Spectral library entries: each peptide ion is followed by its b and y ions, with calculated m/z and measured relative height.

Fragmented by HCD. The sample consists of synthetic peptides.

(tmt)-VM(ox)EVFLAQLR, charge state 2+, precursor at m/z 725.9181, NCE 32
175.119 100 y1
288.203 7 y2
329.239 94 b1
416.262 12 y3
476.274 12 b2
487.299 21 y4
600.383 15 y5
605.317 28 b3
704.385 35 b4
747.451 33 y6
846.520 47 y7
851.453 48 b5
964.538 41 b6
975.562 27 y8
1035.575 37 b7
1122.598 45 y9
1163.633 34 b8
1276.717 18 b9

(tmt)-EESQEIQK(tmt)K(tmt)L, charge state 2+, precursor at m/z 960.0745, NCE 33
359.213 33 b1
488.255 37 b2
489.360 29 y2
544.384 8 y5++
575.287 12 b3
703.346 23 b4
715.898 11 b8++
716.450 23 y8++
780.972 28 y9++
832.389 37 b5
846.618 30 y3
894.527 100 b9++
945.473 20 b6
974.676 22 y4
1073.531 15 b7
1087.760 27 y5
1216.803 14 y6
1431.894 16 y8
1560.936 10 y9

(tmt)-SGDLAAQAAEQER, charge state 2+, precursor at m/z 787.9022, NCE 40
175.119 54 y1
304.162 7 y2
317.202 15 b1
374.224 7 b2
416.201 1 y7++
432.220 25 y3
487.239 1 y9++
489.251 100 b3
561.263 4 y4
602.335 38 b4
632.300 8 y5
673.372 63 b5
703.337 12 y6
744.409 39 b6
831.396 7 y7
872.468 27 b7
902.433 15 y8
943.505 17 b8
973.470 15 y9
1014.542 8 b9
1086.554 48 y10
1143.584 5 b10
1201.581 4 y11
1258.602 9 y12
1271.643 1 b11

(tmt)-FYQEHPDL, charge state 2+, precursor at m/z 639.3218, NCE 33
247.129 12 y2
344.182 95 y3
377.239 11 b1
467.735 42 b5++
481.241 5 y4
516.261 4 b6++
540.302 13 b2
573.775 38 b7++
668.361 28 b3
797.403 100 b4
901.405 1 y7
934.462 52 b5

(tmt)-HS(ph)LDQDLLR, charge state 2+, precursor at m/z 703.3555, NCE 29
175.119 56 y1
288.203 9 y2
367.229 45 b1
401.287 100 y3
445.702 2 b5++
503.216 32 b6++
516.314 7 y4
534.227 6 b2
559.758 5 b7++
644.373 100 y5
759.400 14 y6
762.339 20 b4
872.484 33 y7
1005.424 14 b6
1039.482 8 y8
1118.508 5 b7
1231.592 6 b8

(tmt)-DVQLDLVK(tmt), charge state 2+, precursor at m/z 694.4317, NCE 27
345.197 62 b1
376.276 74 y1
444.266 45 b2
475.344 24 y2
572.324 41 b3
588.428 100 y3
685.408 66 b4
703.455 39 y4
800.435 90 b5
816.539 24 y5
913.519 18 b6
944.598 20 y6
1012.588 23 b7
1043.666 18 y7

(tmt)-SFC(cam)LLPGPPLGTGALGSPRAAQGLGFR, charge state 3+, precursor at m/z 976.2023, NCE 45
175.119 19 y1
317.202 31 b1
322.187 2 y2
379.209 8 y3
464.271 29 b2
492.293 2 y4
536.804 3 y10++
549.314 6 y5
580.320 4 y11++
624.301 100 b3
665.373 1 y13++
677.373 4 y6
729.402 2 y15++
737.385 53 b4
748.410 6 y7
779.926 1 y16++
808.437 3 y17++
819.447 9 y8
850.469 27 b5
864.979 1 y18++
913.505 5 y19++
947.522 2 b6
962.032 4 y20++
990.542 4 y21++
1004.544 10 b7
1039.069 12 y22++
1072.601 1 y10
1095.611 1 y23++

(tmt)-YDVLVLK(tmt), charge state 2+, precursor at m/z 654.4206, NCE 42
376.276 55 y1
393.234 19 b1
489.360 42 y2
508.260 100 b2
588.428 22 y3
607.329 42 b3
701.512 15 y4
720.413 44 b4
800.581 9 y5
819.481 23 b5
915.608 6 y6
932.565 6 b6

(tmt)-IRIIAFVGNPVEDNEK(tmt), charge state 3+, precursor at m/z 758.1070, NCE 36
250.181 2 b2++
343.254 43 b1
363.265 2 b4++
376.276 36 y1
398.784 5 b5++
472.318 21 b6++
499.355 2 b2
505.318 15 y2
521.852 13 b7++
530.280 21 y7++
550.363 30 b8++
607.385 100 b9++
612.439 1 b3
619.361 37 y3
655.911 21 b10++
705.445 10 b11++
725.523 2 b4
734.388 40 y4
769.966 5 b12++
796.561 7 b5
827.480 8 b13++
863.431 84 y5
884.501 1 b14++
943.629 16 b6
949.023 1 b15++
962.499 20 y6
1059.552 39 y7
1099.719 22 b8
1173.595 2 y8
1213.762 65 b9
1230.616 6 y9
1329.685 1 y10
1409.883 2 b11

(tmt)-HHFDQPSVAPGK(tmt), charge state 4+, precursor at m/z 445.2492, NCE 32
252.648 3 b2++
265.679 100 y3++
298.819 1 b5+++
301.197 6 y4++
326.182 4 b3++
360.180 3 b7+++
367.229 7 b1
376.276 23 y1
383.695 22 b4++
433.297 85 y2
447.725 99 b5++
496.251 11 b6++
504.288 10 b2
530.350 87 y3
539.767 34 b7++
589.301 5 b8++
601.387 6 y4
624.820 3 b9++
651.356 6 b3
766.383 18 b4
894.442 23 b5

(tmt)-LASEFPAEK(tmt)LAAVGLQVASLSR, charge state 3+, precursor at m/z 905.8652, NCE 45
175.119 44 y1
262.151 9 y2
343.254 72 b1
375.235 6 y3
414.291 47 b2
462.267 8 y4
501.323 38 b3
533.304 12 y5
630.366 100 b4
632.373 11 y6
716.416 27 b9++
760.431 9 y7
772.958 19 b10++
777.434 58 b5
808.477 27 b11++
821.514 6 y14++
843.995 26 b12++
873.515 7 y8
874.487 7 b6
893.529 10 b13++
921.554 3 y16++
922.040 19 b14++
930.537 29 y9
945.524 10 b7
970.081 6 y17++
978.582 6 b15++
1029.605 18 y10
1042.611 3 b16++
1043.615 2 y18++
1074.567 14 b8
1100.642 23 y11
1171.679 32 y12
1284.763 22 y13
1642.021 2 y14
1939.154 4 y17

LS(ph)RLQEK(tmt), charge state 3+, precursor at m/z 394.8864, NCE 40
376.276 100 y1
451.785 22 y5++
505.318 53 y2
633.377 11 y3
746.461 12 y4

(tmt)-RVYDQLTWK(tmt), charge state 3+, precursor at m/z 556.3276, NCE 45
193.639 15 b1++
243.174 4 b2++
324.705 6 b3++
376.276 50 y1
382.219 100 b4++
386.271 9 b1
446.248 18 b5++
485.340 3 b2
502.790 3 b6++
553.314 1 b7++
562.355 30 y2
648.403 6 b3
663.403 21 y3
763.430 37 b4
776.487 3 y4
891.489 11 b5
904.545 2 y5
1004.573 1 b6
1105.620 1 b7